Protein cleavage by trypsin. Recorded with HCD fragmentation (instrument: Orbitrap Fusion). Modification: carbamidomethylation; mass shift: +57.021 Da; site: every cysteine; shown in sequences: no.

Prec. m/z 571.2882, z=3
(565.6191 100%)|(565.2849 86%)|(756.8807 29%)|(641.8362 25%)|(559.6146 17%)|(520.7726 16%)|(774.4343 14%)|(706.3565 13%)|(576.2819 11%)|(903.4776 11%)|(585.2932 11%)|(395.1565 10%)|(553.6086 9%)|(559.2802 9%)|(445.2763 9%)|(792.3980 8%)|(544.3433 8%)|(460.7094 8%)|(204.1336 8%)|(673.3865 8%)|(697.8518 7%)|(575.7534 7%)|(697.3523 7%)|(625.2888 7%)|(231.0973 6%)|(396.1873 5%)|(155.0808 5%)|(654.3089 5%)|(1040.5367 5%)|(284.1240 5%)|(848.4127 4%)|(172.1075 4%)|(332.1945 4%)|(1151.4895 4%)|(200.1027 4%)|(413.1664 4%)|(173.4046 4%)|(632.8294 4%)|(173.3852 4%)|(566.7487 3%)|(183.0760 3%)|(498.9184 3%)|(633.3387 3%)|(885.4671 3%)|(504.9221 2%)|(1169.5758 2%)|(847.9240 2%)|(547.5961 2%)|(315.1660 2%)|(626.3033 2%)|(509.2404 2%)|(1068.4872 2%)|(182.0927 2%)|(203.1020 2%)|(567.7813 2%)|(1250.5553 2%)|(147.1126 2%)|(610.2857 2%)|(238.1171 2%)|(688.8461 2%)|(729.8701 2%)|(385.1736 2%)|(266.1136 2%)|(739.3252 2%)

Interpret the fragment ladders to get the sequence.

The precursor ion (m/z 571.2882, charge 3+) has a neutral mass of 1710.843 Da.

y series read C-terminus first; origin at water plus a proton (19.018):
y1 147.1126: +128.0948 = K
y2 204.1336: +57.0210 = G
y3 332.1945: +128.0609 = Q
y4 445.2763: +113.0818 = L/I
y5 544.3433: +99.0670 = V
y6 673.3865: +129.0432 = E
y7 774.4343: +101.0478 = T
y8 903.4776: +129.0433 = E
y9 1040.5367: +137.0591 = H
y10 1169.5758: +129.0391 = E
MH+ - last y ion: 542.27 = an open gap

Sequence with mass gaps: [542.27 Da]EHETEVLQGK. Read L as L or I.

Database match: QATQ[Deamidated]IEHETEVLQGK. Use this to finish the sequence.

542.27 = QATQ[Deamidated]I (calculated 542.270)
Calculated mass 1710.842 Da; observed 1710.843 Da.

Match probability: 99%
Fragment assignments:
y1: 147.1126
y2: 204.1336
y3: 332.1945
y4: 445.2763
y5: 544.3433
y6: 673.3865
y7: 774.4343
y8: 903.4776
y9: 1040.5367
y9^2: 520.7726
y10: 1169.5758
y10^2: 585.2932
y11^2: 641.8362
y12^2: 706.3565
y13^2: 756.8807
y13^3: 504.9221
y14^2: 792.3980
b2: 200.1027
y3-NH3: 315.1660
y8-H2O: 885.4671
y10-H2O^2: 576.2819
y11-H2O^2: 632.8294
y12-H2O^2: 697.3523
b2-H2O: 182.0927
b2-NH3: 183.0760
b3-NH3: 284.1240
b4-NH3: 413.1664
b6-H2O: 654.3089
b7-H2O^2: 396.1873
b8-H2O^2: 460.7094
b10-NH3: 1151.4895
b10-H2O^2: 575.7534
b11-NH3: 1250.5553
b11-H2O^2: 625.2888
a2: 172.1075
parent-H2O^3: 565.2849
internal-TQ[Deamidated]-CO: 203.1020
internal-TQ[Deamidated]: 231.0973
parent-H2O^3 isotope: 565.6191
y12-H2O^2 isotope: 697.8518